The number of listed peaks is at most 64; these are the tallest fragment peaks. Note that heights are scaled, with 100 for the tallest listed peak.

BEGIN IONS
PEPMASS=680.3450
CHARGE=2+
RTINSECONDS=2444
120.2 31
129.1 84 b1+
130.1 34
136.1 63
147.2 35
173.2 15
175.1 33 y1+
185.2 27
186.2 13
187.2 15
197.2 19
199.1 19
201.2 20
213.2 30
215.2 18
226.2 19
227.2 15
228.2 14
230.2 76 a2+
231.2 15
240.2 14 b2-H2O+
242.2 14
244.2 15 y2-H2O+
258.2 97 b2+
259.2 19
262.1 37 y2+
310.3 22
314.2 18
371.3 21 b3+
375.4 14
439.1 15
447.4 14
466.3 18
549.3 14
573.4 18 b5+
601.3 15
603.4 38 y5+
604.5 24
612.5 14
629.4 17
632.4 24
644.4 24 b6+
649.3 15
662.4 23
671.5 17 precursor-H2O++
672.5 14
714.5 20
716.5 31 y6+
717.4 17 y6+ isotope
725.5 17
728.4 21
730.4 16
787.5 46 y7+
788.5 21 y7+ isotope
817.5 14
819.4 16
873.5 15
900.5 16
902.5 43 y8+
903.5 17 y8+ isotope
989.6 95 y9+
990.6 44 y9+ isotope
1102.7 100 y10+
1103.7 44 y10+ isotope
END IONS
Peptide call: (+57.02)-AELSDALNQVSR [fair]; alternatively AE(+57.02)LSDALNQVSR [speculative]
From protein: Rootletin-like coiled-coil domain-containing protein (A0A913X998) | Protein's organism: Exaiptasia diaphana

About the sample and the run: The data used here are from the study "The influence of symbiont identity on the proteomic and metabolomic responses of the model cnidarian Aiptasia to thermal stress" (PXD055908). Origin (species): Exaiptasia diaphana. Conditions of this sample: material: host tissue fraction (symbionts removed). Proteolytic enzyme: trypsin. The instrument in this experiment was Orbitrap Fusion Lumos; ions were fragmented by HCD. The fragment scans are low resolution (about ±0.5 m/z).